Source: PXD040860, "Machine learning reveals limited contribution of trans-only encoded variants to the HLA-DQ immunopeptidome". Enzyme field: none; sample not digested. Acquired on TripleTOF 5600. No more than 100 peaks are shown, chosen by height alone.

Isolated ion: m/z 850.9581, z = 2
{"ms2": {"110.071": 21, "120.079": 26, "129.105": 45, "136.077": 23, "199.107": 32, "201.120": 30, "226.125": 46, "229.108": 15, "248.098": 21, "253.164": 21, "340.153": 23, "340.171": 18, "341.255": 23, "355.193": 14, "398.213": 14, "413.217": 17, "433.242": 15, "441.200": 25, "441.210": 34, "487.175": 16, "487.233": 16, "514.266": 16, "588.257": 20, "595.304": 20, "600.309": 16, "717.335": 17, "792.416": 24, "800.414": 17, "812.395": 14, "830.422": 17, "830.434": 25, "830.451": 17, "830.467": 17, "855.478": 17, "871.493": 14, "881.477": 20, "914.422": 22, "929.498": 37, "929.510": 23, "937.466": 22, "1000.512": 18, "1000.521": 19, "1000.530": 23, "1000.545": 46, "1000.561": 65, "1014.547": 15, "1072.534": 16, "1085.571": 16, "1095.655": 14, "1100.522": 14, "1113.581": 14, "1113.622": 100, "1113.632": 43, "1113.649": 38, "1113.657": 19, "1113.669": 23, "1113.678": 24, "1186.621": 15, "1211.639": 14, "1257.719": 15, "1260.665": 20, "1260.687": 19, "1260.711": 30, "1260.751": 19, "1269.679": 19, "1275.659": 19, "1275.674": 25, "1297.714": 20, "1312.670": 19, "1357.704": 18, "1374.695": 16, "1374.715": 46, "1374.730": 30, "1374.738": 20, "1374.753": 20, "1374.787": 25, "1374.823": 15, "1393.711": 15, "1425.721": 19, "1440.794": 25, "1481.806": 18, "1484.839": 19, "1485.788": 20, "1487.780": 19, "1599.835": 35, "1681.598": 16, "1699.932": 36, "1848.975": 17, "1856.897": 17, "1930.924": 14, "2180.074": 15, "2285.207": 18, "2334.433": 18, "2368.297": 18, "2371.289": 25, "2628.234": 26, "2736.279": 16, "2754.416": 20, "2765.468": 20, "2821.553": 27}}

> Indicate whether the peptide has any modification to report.
No modification to report.

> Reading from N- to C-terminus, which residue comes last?
Valine (V)

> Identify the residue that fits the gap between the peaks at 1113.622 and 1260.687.
The two peaks differ by 147.065; this matches phenylalanine (F), residue mass 147.068.

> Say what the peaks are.
830.434: y8 | 929.510: y9 | 1000.545: y10 | 1113.622: y11 | 1260.687: y12 | 1374.738: y13 | 1599.835: y15 | 800.414: y15^2+ | 199.107: b2 | 441.210: b4 | 792.416: b15^2+ | 1357.704: y13-NH3 | 1485.788: y14-NH3 | 120.079: F immonium

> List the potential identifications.
TPQNFLAVLRGDAEAV
Posterior probability: 99%

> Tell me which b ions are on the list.
b2, b4 and b15.